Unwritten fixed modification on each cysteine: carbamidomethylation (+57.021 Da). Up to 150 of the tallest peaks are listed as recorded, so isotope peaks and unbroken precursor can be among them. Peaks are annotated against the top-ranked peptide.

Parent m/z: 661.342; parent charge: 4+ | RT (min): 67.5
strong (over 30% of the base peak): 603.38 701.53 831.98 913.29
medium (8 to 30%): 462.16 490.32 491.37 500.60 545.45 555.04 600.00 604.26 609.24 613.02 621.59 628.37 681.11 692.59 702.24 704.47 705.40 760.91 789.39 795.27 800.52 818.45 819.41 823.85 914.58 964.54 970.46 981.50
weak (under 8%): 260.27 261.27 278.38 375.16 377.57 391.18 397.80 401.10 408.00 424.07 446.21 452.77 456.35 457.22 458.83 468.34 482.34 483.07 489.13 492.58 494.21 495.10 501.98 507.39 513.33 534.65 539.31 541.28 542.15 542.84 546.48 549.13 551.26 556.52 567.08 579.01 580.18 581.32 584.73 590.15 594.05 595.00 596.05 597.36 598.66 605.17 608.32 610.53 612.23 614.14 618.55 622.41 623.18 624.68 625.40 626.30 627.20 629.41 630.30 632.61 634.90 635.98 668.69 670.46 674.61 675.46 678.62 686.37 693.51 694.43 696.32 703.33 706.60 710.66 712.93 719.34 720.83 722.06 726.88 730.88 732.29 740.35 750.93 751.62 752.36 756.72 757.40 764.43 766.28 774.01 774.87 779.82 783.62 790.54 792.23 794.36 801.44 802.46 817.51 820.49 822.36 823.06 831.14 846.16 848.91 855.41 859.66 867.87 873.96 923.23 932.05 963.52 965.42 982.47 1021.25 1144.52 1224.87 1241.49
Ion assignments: y(5) (603.38) | b(13)^2 (701.53) | b(16)^2 (913.29) | y(7) (818.45) | b(16)^3 (609.24) | y(10)^2 or y(15)^3 (621.59) | y(6) (704.47) | b(14)^3 (500.60) | b(15)^3 (555.04) | b(17)^2 (970.46) | b(18)^3 (681.11) | y(7)-18 or y(21)^3 (800.52) | y(8)-17 (964.54) | y(4) (490.32) | y(7) iso1 (819.41) | b(13)-18^2 (692.59) | y(6) iso1 (705.40) | y(5) iso1 (604.26) | y(8) (981.50) | y(2) (260.27) | y(8) iso1 (982.47) | b(6) (597.36) | y(8)-17 iso1 (965.42) | y(9) (1144.52)
Call: DKKGPAAIQKNYSPYYNTIDDLK
Probability correct: 99%
Chemical formula: C119H184N30O38
Explained intensity: 37%
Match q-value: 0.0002
Species: Homo sapiens
Order taken from the database: D1-A6, A7-S13, L22-K23

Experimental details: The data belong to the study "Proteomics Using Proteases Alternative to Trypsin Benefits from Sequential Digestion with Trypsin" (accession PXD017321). The sample is from Schizosaccharomyces pombe OY26. Recorded for this sample: strain: oy26; material: whole cell lysate; extract: in-gel digest with AspN. The digest was prepared with Asp-N. Fragmentation by CID; spectra measured on LTQ Orbitrap Elite. Expect fragment mass errors of up to 0.5 m/z.